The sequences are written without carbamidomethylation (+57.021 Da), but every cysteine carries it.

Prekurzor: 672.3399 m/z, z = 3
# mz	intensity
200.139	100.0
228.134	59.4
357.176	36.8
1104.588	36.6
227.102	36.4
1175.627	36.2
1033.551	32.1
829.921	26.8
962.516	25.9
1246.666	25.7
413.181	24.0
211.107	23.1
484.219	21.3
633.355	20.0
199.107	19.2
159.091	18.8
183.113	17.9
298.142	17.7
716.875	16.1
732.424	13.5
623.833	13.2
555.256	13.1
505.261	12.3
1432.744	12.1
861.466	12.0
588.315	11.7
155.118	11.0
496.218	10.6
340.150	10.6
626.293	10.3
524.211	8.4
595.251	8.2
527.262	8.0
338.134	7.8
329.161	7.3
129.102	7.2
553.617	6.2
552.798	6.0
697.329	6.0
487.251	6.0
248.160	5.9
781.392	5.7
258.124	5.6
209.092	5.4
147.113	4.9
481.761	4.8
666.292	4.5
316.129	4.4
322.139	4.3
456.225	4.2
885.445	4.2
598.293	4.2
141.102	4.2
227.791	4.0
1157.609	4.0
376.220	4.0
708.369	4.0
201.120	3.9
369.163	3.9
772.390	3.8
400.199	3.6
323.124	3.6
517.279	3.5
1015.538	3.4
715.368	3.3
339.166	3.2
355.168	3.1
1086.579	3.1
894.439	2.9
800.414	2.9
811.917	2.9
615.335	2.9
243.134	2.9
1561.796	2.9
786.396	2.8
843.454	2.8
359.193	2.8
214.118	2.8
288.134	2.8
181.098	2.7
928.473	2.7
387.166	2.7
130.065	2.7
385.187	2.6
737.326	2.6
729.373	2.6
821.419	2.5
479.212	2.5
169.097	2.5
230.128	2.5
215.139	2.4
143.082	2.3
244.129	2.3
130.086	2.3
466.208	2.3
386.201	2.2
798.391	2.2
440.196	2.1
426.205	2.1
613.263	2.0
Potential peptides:
1. NLEPEWAAAATEVKEQTK, probability 99%
Explained intensity: 81% | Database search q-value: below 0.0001 | Measured neutral mass: 2013.998 Da
Peak labels: y1 +K = 147.113, y2 +T = 248.160, y3 +Q = 376.220, y4 +E = 505.261, y5 +K = 633.355, y6 +V = 732.424, y7 +E = 861.466, y8 +T = 962.516, y8++ = 481.761, y9 +A = 1033.551, y9++ = 517.279, y10 +A = 1104.588, y10++ = 552.798, y11 +A = 1175.627, y11++ = 588.315, y12 +A = 1246.666, y12++ = 623.833, y13 +W = 1432.744, y13++ = 716.875, y14 +E = 1561.796, y14++ = 781.392, y15++ +P = 829.921, y15+++ = 553.617, y16++ +E = 894.439, b2 +NL = 228.134, b3 +E = 357.176, y1-H2O = 129.102, y1-NH3 = 130.086, y3-NH3 = 359.193, y4-H2O = 487.251, y4-H2O++ = 244.129, y7-H2O = 843.454, y9-H2O = 1015.538, y10-H2O = 1086.579, y11-H2O = 1157.609, y14-H2O++ = 772.390, y16-H2O++ = 885.445, b2-NH3 = 211.107, b3-H2O = 339.166, b3-NH3 = 340.150, a2 = 200.139, internal-AA = 143.082, internal-EP-CO = 199.107, internal-EP-H2O = 209.092, internal-AAA = 214.118, internal-LE-CO = 215.139, internal-EP = 227.102, internal-WA-CO = 230.128, internal-LE = 243.134, internal-WA = 258.124, internal-EW-CO = 288.134, internal-EW = 316.129, internal-WAA = 329.161, internal-KEQ = 386.201, internal-EWA = 387.166, internal-WAAA = 400.199, internal-PEW = 413.181, internal-PEWA = 484.219, internal-PEWAA = 555.256, internal-PEWAAA = 626.293, immonium W = 159.091

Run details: The biological material was derived from Mus musculus. Protease: trypsin. Instrument used: Orbitrap Exploris 480. Fragmentation used: HCD.